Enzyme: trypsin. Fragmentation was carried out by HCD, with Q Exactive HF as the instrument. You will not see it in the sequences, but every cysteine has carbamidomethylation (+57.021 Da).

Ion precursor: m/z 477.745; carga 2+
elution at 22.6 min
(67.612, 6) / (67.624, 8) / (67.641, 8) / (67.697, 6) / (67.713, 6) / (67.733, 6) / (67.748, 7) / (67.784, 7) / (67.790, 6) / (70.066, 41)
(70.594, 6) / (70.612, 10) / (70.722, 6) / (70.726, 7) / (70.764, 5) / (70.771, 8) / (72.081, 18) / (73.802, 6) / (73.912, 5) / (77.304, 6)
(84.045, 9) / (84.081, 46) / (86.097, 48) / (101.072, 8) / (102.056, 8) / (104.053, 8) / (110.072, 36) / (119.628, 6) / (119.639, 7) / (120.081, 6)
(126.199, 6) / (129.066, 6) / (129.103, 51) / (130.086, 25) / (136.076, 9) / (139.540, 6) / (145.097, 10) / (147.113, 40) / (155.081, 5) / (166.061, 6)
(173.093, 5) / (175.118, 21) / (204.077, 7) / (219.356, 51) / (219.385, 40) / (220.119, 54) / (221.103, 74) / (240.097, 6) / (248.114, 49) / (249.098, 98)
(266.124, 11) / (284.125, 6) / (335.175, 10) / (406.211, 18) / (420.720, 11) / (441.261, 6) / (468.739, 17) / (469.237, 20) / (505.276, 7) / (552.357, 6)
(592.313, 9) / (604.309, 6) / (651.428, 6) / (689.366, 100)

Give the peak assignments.
147.113  y1+
335.175  y3+
406.211  y4+
505.276  y5+
592.313  y6+
689.366  y7+
266.124  b2+
129.103  y1-H2O+
130.086  y1-NH3+
248.114  b2-H2O+
249.098  b2-NH3+
101.072  a1+
468.739  p-H2O++
469.237  p-NH3++
129.066  int AG
70.066  imm P
72.081  imm V
84.045  imm Q-NH3
84.081  imm K-NH3
104.053  imm M
110.072  imm H

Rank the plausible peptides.
QHPSVAGMK (99%)

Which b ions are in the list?
b2.

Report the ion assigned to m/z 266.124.
Peak at m/z 266.124, assigned b2+: the first 2 residues (QH), charge 1+.